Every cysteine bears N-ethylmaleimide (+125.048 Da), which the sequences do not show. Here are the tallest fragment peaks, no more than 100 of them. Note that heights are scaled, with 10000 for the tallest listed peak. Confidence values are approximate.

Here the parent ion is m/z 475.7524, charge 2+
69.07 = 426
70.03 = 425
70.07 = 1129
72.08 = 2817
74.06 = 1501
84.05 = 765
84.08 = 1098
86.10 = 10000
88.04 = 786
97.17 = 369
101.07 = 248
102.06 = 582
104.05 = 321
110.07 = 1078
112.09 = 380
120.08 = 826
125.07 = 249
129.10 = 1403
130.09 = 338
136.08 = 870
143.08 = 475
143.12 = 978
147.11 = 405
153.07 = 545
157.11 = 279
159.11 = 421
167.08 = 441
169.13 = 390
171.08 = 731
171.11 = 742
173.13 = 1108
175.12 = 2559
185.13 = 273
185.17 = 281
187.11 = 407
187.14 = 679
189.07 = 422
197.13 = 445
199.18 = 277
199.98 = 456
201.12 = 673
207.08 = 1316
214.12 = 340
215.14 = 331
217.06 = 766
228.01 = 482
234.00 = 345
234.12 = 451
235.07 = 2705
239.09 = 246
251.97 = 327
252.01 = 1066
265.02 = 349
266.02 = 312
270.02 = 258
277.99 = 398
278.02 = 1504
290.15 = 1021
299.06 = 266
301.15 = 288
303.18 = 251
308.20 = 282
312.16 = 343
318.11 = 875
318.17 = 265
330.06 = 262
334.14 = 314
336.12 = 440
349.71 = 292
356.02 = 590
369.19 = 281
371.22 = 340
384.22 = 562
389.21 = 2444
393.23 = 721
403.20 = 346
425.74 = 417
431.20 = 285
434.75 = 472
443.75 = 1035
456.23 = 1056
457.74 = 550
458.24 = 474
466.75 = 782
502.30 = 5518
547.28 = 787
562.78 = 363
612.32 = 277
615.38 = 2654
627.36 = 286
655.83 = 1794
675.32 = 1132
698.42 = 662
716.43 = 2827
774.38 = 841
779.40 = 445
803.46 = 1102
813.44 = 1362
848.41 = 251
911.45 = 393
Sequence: M[+15.9949]STILVDR
Estimated confidence: 0.99
PTMs: oxidation on M1
Molecular formula: C39H71N11O14S
Backbone bonds with an ion: 7 of 7
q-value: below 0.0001
From protein: Probable DNA mismatch repair protein Msh6 (Msh6, Q9VUM0)
Location: 324-331
Protein's organism: Drosophila melanogaster
Observed mass: 949.490 Da
Interpreted peaks: 86.10 imm. L/I, 502.30 y4+, 716.43 y6+, 72.08 imm. V, 235.07 b2+, 615.38 y5+, 175.12 y1+, 389.21 y3+, 74.06 imm. T, 207.08 a2+, 803.46 y7+, 443.75 prec-CH4SO++, 290.15 y2+, 318.11 b3-H2O+, 88.04 imm. D, 466.75 prec-H2O++, 217.06 b2-H2O+, 171.08 b2-CH4SO+, 393.23 y7-H2O++, 187.14 TI-CO internal, 698.42 y6-H2O+, 197.13 TI-H2O internal, 336.12 b3+, 112.09 imm. R-NH3, 215.14 TI internal, 104.05 imm. M, 349.71 y6-H2O++, 431.20 b4-H2O+, 308.20 y5++, 157.11 y1-H2O+

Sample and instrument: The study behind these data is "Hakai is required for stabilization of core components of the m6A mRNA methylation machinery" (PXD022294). Species: Drosophila melanogaster. The sample: strain: S2R+; material: cells; genotype: control knockdown (lacZ dsRNA). Peptides were produced with trypsin as the protease. MS/MS on Q Exactive Plus, fragmentation by HCD.